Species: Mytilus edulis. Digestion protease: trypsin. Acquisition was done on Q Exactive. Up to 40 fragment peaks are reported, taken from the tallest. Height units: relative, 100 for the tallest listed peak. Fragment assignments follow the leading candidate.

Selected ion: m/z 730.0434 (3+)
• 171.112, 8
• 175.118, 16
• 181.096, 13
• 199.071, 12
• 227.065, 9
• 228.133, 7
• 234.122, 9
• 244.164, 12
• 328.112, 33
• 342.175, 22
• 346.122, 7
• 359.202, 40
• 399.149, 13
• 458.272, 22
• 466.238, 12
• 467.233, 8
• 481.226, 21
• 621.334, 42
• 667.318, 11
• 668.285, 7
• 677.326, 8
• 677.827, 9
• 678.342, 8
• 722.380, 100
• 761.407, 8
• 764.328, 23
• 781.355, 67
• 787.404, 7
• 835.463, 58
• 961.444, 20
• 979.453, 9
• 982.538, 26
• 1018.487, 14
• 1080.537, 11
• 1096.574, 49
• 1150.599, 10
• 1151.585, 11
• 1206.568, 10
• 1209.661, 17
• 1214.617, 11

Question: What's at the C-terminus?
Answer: It is arginine (R).

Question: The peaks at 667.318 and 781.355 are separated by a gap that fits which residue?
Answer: They sit 114.037 apart, and that matches asparagine (N) (residue mass 114.043).

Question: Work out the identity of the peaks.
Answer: 175.118 -> y_1 | 359.202 -> y_3 | 458.272 -> y_4 | 621.334 -> y_5 | 722.380 -> y_6 | 835.463 -> y_7 | 982.538 -> y_8 | 1096.574 -> y_9 | 1209.661 -> y_10 | 761.407 -> y_13++ | 171.112 -> b_2 | 466.238 -> b_5 | 667.318 -> b_7 | 781.355 -> b_8 | 979.453 -> b_10 | 1206.568 -> b_12 | 677.326 -> b_13++ | 342.175 -> y_3-NH3 | 764.328 -> b_8-NH3 | 961.444 -> b_10-H2O | 481.226 -> b_10-H2O++ | 228.133 -> internal LN | 677.827 -> b_13++ iso1

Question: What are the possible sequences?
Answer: LGSHASNNPTLNFLTYVPSR
Estimated probability: 0.99

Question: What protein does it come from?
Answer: PIGS (MEDL_46755, A0A8S3TZB0), residues 308 to 327.

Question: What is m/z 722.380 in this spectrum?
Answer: The identity of the m/z 722.380 peak is y_6: the last 6 residues (TYVPSR), charge 1+.

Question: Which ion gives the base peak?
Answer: You are looking at y_6 at m/z 722.380, which corresponds to the last 6 residues (TYVPSR), charge 1+.

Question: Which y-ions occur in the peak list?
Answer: y1, y3, y4, y5, y6, y7, y8, y9, y10 and y13.